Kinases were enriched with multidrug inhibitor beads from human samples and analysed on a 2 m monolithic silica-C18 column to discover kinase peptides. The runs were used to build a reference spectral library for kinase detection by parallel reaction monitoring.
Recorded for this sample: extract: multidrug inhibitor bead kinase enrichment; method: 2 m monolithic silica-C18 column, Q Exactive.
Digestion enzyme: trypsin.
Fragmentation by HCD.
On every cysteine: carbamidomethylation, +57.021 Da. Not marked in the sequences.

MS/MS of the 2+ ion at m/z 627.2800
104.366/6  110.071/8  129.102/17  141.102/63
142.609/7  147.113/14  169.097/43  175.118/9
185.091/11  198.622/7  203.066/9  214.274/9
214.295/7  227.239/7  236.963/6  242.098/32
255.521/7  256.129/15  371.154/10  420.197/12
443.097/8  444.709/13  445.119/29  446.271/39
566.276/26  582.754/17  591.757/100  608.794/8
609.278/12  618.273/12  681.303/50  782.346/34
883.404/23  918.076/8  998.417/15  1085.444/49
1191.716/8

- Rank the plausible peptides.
  APSDTTN(deam)GTSSSK (confidence 90%)

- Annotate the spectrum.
  129.102 = y1-H2O; 141.102 = a2; 147.113 = y1; 169.097 = b2; 185.091 = int PS; 203.066 = int SD; 256.129 = b3; 371.154 = b4; 566.276 = y6; 582.754 = y12-H2O 2+; 591.757 = y12 2+; 618.273 = precursor-H2O 2+; 681.303 = y7; 782.346 = y8; 883.404 = y9; 998.417 = y10; 1085.444 = y11

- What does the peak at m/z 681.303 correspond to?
  m/z 681.303 is labelled y7, which refers to the last 7 residues (NGTSSSK), charge 1+.

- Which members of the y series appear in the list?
  y1, y6, y7, y8, y9, y10, y11 and y12.

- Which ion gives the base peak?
  The ion y12 2+ gives the peak at m/z 591.757; it corresponds to the last 12 residues (PSDTTNGTSSSK), charge 2+.

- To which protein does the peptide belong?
  MAP/microtubule affinity-regulating kinase 4 (MARK4, Q96L34), residues 389 to 401.